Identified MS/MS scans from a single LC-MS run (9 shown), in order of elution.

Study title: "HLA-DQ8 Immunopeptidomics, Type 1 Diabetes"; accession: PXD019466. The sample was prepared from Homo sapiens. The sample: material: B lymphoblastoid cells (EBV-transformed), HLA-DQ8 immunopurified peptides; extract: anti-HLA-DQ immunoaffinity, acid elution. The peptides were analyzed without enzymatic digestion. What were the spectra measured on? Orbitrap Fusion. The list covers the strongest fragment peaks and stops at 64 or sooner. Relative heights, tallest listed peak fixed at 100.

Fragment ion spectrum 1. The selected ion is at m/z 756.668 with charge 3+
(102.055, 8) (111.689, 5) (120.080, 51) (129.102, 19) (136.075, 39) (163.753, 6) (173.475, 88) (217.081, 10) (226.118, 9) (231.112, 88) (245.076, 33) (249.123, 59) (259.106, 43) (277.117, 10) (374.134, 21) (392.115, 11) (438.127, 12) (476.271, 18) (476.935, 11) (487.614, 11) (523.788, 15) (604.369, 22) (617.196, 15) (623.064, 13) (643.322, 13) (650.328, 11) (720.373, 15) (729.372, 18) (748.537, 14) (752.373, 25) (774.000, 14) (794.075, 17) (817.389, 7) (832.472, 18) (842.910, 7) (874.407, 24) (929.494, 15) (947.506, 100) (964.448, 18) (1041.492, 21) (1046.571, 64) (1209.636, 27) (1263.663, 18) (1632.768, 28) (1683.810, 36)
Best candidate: EFDEDEM[Oxidation]FYVDLDKKETV (very strong, 99%)
Labelled peaks: 476.271 [y4], 604.369 [y5], 832.472 [y7], 947.506 [y8], 1046.571 [y9], 523.788 [y9^2], 1209.636 [y10], 752.373 [y12^2], 1632.768 [y13], 874.407 [y14^2], 277.117 [b2], 929.494 [y8-H2O], 720.373 [y12-CH4SO^2], 1683.810 [y14-CH4SO], 259.106 [b2-H2O], 374.134 [b3-H2O], 102.055 [a1], 249.123 [a2], 217.081 [int. DE-CO], 245.076 [int. DE], 392.115 [int. DEM[Oxidation]], 120.080 [imm F], 136.075 [imm Y]

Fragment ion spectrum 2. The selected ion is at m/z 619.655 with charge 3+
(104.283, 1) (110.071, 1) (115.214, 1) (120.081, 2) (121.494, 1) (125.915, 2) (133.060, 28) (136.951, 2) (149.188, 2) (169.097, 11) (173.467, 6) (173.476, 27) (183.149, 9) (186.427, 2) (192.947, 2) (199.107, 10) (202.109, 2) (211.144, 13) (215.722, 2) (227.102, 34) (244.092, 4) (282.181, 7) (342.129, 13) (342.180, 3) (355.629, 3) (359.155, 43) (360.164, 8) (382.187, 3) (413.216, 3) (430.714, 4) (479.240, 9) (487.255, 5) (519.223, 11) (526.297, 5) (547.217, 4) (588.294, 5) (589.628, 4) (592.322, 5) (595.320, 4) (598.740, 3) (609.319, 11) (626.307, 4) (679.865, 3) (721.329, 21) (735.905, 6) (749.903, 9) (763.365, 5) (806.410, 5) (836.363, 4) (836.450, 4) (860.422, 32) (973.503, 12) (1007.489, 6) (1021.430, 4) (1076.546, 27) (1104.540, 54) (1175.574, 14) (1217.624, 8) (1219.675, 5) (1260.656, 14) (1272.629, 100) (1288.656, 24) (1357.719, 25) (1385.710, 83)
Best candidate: IPPFHPFHPFPALPEN (very strong, 99%)
Labelled peaks: 133.060 [y1], 359.155 [y3], 211.144 [b2], 592.322 [b5], 836.450 [b7], 973.503 [b8], 487.255 [b8^2], 1217.624 [b10], 609.319 [b10^2], 1385.710 [b12], 749.903 [b13^2], 244.092 [y2-H2O], 342.129 [y3-NH3], 183.149 [a2], 1357.719 [a12], 282.181 [int. PAL], 342.180 [int. PPF], 382.187 [int. PFH], 413.216 [int. PFPA], 479.240 [int. PPFH], 626.307 [int. PFHPF], 763.365 [int. PFHPFH], 110.071 [imm H], 120.081 [imm F]

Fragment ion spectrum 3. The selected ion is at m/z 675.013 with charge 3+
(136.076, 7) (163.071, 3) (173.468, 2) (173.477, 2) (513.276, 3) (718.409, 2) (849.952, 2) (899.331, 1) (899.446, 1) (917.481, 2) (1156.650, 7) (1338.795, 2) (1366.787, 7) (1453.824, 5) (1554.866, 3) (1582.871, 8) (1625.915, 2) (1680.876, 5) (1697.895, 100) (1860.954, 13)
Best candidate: RIQDLNRIFPLSEDYSG (strong, 90%)
Labelled peaks: 163.071 [y2], 513.276 [b4], 1156.650 [b9], 1366.787 [b11], 1453.824 [b12], 1582.871 [b13], 1697.895 [b14], 1860.954 [b15], 718.409 [b12-H2O^2], 1680.876 [b14-NH3], 1338.795 [a11], 1554.866 [a13], 136.076 [imm Y]

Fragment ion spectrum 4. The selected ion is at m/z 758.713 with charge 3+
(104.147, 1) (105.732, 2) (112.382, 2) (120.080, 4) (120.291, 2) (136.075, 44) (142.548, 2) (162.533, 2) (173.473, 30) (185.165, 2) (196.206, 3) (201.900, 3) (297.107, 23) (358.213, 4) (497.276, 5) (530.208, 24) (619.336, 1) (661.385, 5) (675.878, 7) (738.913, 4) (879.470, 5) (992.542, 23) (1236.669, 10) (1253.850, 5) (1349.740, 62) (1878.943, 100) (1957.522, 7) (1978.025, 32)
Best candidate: FRKFHYLPFLPSTEDVYD (strong, 90%)
Labelled peaks: 297.107 [y2], 879.470 [b6], 992.542 [b7], 1236.669 [b9], 1349.740 [b10], 1878.943 [b15], 1978.025 [b16], 358.213 [int. LPF], 530.208 [int. PSTED], 120.080 [imm F], 136.075 [imm Y]

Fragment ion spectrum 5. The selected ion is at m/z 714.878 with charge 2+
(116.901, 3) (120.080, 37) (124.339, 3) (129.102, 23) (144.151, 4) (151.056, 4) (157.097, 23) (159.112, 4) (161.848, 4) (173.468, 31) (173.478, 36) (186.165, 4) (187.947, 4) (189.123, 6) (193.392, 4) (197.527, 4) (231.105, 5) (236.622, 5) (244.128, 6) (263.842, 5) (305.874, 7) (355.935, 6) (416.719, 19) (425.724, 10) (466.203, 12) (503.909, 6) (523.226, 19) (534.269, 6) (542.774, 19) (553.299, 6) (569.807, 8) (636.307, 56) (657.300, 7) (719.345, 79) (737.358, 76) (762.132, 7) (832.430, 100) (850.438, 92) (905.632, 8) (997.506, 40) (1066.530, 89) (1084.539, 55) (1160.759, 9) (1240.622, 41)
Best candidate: AAHDAGITIFSVGVA (very strong, 99%)
Labelled peaks: 189.123 [y2], 466.203 [b5], 523.226 [b6], 636.307 [b7], 737.358 [b8], 850.438 [b9], 425.724 [b9^2], 997.506 [b10], 1084.539 [b11], 542.774 [b11^2], 1240.622 [b13], 719.345 [b8-H2O], 832.430 [b9-H2O], 416.719 [b9-H2O^2], 1066.530 [b11-H2O], 129.102 [int. VG-CO], 157.097 [int. VG], 244.128 [int. SVG], 120.080 [imm F]

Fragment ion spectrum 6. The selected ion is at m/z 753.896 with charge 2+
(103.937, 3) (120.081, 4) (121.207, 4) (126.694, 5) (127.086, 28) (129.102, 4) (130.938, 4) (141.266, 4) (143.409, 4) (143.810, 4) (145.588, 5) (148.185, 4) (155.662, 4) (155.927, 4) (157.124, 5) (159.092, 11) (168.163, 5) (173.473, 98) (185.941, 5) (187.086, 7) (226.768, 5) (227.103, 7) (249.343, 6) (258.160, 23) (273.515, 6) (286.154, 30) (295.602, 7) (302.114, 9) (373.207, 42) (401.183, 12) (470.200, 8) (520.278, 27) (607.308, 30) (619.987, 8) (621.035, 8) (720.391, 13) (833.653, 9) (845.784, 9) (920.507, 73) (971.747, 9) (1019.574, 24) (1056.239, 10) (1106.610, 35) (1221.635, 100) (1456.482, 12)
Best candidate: VWDSVSIISFPEK (very strong, 99%)
Labelled peaks: 373.207 [y3], 520.278 [y4], 607.308 [y5], 720.391 [y6], 920.507 [y8], 1019.574 [y9], 1106.610 [y10], 1221.635 [y11], 286.154 [b2], 401.183 [b3], 129.102 [y1-H2O], 470.200 [b4-H2O], 258.160 [a2], 227.103 [int. PE], 302.114 [int. WD], 120.081 [imm F], 159.092 [imm W]

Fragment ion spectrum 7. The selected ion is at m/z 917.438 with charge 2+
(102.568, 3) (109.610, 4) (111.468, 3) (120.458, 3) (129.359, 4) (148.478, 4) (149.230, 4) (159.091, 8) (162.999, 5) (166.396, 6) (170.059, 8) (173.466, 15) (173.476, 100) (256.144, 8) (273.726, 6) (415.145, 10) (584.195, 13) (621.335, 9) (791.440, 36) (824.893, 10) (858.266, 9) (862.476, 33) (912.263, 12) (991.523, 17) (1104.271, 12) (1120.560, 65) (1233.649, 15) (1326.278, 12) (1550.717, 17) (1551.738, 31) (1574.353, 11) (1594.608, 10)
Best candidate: WPSDDIEEAGIVAREF (strong, 90%)
Labelled peaks: 621.335 [y5], 791.440 [y7], 862.476 [y8], 991.523 [y9], 1120.560 [y10], 1233.649 [y11], 1550.717 [y14], 256.144 [a2], 415.145 [int. PSDD], 159.091 [imm W]

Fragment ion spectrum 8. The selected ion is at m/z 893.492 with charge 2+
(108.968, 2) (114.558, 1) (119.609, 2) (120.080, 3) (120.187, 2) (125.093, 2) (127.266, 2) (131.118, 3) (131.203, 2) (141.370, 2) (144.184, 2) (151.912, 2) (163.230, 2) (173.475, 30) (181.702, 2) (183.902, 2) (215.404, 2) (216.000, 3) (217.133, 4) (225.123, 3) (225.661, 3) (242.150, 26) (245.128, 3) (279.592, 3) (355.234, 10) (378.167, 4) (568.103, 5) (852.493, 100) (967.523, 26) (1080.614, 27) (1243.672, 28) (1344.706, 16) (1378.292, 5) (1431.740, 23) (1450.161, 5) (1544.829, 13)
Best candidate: LQLSTYLDPALELGPR (strong, 90%)
Labelled peaks: 852.493 [y8], 967.523 [y9], 1080.614 [y10], 1243.672 [y11], 1431.740 [y13], 1544.829 [y14], 242.150 [b2], 355.234 [b3], 1344.706 [b12], 225.123 [b2-NH3]

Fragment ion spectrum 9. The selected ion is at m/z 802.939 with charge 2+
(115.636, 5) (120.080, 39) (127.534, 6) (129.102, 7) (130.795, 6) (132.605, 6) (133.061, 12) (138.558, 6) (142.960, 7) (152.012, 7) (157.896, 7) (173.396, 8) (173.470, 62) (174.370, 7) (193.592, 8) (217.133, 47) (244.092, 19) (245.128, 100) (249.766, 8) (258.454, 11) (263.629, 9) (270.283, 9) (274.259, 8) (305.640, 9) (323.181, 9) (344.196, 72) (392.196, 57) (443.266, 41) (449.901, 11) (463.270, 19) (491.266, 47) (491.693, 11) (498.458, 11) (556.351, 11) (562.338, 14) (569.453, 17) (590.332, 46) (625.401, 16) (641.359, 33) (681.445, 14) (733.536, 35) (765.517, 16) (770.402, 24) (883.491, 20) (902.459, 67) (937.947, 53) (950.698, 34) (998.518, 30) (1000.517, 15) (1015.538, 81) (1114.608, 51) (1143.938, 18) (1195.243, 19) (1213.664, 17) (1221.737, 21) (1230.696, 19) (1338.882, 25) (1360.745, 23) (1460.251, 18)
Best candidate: FPFVVLGNKIDLEN (very strong, 99%)
Labelled peaks: 133.061 [y1], 902.459 [y8], 1015.538 [y9], 1114.608 [y10], 1213.664 [y11], 1360.745 [y12], 245.128 [b2], 392.196 [b3], 491.266 [b4], 590.332 [b5], 1230.696 [b11], 244.092 [y2-H2O], 998.518 [y9-NH3], 217.133 [a2], 463.270 [a4], 562.338 [a5], 344.196 [int. PFV], 443.266 [int. PFVV], 556.351 [int. PFVVL], 120.080 [imm F]